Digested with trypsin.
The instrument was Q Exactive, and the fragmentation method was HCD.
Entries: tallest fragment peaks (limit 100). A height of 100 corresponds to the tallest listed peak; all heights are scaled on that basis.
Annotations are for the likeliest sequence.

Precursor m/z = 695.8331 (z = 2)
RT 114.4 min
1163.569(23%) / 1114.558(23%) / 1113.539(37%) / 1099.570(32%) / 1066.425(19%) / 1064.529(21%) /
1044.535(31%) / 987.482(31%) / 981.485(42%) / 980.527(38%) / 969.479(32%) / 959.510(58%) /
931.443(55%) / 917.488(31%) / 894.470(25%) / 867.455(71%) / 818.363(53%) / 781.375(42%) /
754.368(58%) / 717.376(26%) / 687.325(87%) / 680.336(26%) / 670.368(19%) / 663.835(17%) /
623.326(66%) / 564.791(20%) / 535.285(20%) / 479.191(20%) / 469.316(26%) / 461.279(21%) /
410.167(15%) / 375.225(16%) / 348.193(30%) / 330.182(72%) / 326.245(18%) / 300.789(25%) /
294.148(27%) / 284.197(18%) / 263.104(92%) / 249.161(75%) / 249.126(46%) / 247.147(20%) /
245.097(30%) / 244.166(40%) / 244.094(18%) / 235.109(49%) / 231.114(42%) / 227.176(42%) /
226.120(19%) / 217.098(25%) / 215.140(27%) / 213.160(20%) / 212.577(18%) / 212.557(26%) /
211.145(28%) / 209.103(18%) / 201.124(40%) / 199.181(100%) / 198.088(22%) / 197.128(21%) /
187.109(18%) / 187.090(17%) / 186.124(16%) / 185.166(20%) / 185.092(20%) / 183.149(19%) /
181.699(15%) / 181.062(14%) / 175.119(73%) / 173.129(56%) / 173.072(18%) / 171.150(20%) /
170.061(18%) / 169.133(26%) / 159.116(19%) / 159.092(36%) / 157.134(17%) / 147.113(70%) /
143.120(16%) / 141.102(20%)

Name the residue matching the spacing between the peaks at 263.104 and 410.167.
Spacing 147.063 -> phenylalanine (F), residue mass 147.068.

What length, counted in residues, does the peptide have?
11 residues in total.

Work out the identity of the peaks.
y1 147.113 | a2 235.109 | b2-18 245.097 | b2 263.104 | y2 294.148 | FSL-18 internal 330.182 | FSL internal 348.193 | b3 410.167 | b4-18 479.191 | y9(2+) 564.791 | p-64(2+) 663.835 | y5 680.336 | p-17(2+) 687.325 | y6-64 717.376 | y6 781.375 | y7 894.470 | y8 981.485

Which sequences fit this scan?
FDFSLTKEEM[Oxidation]K
Match probability: 0.99
Lower-ranked matches: -

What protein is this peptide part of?
Aldo-keto reductase family 1 member D1 (Akr1d1, P31210), residues 287 to 297.

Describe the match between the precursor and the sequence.
By calculation the m/z is 695.8316, which means an error of +2.2 ppm.

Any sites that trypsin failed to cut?
Missed cleavage count: 1; located after K7.